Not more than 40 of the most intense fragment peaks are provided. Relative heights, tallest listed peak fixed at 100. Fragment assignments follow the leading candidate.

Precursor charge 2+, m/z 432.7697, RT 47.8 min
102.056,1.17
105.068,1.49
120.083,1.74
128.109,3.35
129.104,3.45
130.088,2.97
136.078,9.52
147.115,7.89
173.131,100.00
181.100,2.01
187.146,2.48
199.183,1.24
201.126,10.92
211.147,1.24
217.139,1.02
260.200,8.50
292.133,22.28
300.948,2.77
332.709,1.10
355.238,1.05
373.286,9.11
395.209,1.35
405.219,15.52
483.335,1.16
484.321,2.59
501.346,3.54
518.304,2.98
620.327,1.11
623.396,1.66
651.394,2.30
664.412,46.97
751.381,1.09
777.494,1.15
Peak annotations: y1 +K 147.115, y2 +L 260.200, y3 +I 373.286, y4 +Q 501.346, y5 +Y 664.412, y5^2+ 332.709, y6 +I 777.494, b2 +SI 201.126, y1-H2O 129.104, y1-NH3 130.088, y4-H2O 483.335, y4-NH3 484.321, a2 173.131, int YQ 292.133, int QIL 355.238, int IYQ 405.219, int IYQI 518.304, Imm-Y 136.078
Matches: {"SIYQILK": "very high, 99%"}
Mods: none | Formula: C41H69N9O11 | Calculated mass: 863.5117 Da | Error: +15.2 ppm | Matched intensity: 91% | Bonds covered: 6 of 6 | Protein match: asparagine synthase (glutamine-hydrolyzing) (asnB, A0AAW8RFJ6) | Location: 167-173 | Species: Carnobacterium divergens

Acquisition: Sample conditions: material: bacterial cells; medium: meat simulation medium; time: exponential growth phase. The digesting enzyme was trypsin. Fragmentation by HCD; spectra measured on Q Exactive HF-X.